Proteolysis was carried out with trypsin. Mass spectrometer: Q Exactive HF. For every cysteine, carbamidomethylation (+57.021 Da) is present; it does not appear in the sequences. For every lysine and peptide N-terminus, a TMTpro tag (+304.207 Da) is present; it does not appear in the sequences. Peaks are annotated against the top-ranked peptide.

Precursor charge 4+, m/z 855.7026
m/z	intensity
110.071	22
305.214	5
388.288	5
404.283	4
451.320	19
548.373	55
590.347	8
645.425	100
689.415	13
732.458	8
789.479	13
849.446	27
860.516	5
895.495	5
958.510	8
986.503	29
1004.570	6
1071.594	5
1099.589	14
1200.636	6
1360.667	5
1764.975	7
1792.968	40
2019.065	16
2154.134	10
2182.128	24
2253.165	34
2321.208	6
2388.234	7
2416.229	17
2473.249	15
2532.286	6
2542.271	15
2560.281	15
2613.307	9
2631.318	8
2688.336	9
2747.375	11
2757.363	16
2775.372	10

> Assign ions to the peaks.
451.320 (y1) | 548.373 (y2) | 645.425 (y3) | 732.458 (y4) | 789.479 (y5) | 860.516 (y6) | 1004.570 (y8) | 2321.208 (y16) | 404.283 (b1) | 590.347 (b3) | 689.415 (b4) | 849.446 (b5) | 986.503 (b6) | 1099.589 (b7) | 1200.636 (b8) | 1360.667 (b9) | 1792.968 (b10) | 2019.065 (b12) | 2182.128 (b13) | 2253.165 (b14) | 2416.229 (b15) | 2473.249 (b16) | 2560.281 (b17) | 2631.318 (b18) | 2688.336 (b19) | 2775.372 (b20) | 2542.271 (b17-H2O) | 2613.307 (b18-H2O) | 2757.363 (b20-H2O) | 958.510 (a6) | 1071.594 (a7) | 1764.975 (a10) | 2154.134 (a13) | 2388.234 (a15) | 2532.286 (a17) | 2747.375 (a20) | 110.071 (immonium H) | 305.214 (whole tag)

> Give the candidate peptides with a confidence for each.
VGEVCHITCKPEYAYGSAGSPPK
Assignment confidence: very high

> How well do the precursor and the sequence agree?
Expected m/z 855.7032; deviation -0.6 ppm.